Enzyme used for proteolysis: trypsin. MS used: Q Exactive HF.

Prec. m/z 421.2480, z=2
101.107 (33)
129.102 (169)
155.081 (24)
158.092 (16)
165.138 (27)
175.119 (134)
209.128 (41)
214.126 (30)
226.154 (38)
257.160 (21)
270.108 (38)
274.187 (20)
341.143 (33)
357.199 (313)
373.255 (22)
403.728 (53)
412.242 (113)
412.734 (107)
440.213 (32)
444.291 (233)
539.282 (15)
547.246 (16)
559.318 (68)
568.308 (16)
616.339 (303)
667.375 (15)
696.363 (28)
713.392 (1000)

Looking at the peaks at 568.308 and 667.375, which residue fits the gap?
Difference 99.067, in line with valine (V) (residue mass 99.068).

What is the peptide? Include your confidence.
KPGDAVVR
Assignment confidence: 99%

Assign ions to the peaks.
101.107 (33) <a1>
129.102 (169) <?>
155.081 (24) <int(PG)>
158.092 (16) <y1-NH3>
165.138 (27) <?>
175.119 (134) <y1>
209.128 (41) <b2-NH3>
214.126 (30) <?>
226.154 (38) <b2>
257.160 (21) <y2-NH3>
270.108 (38) <int(PGD)>
274.187 (20) <y2>
341.143 (33) <int(PGDA)>
357.199 (313) <y7(2+)>
373.255 (22) <y3>
403.728 (53) <?>
412.242 (113) <precursor-H2O(2+)>
412.734 (107) <precursor-NH3(2+)>
440.213 (32) <int(PGDAV)>
444.291 (233) <y4>
539.282 (15) <int(PGDAVV)>
547.246 (16) <?>
559.318 (68) <y5>
568.308 (16) <b6>
616.339 (303) <y6>
667.375 (15) <b7>
696.363 (28) <y7-NH3>
713.392 (1000) <y7>

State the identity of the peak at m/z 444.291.
It is y4 at m/z 444.291: the last 4 residues (AVVR), charge 1+.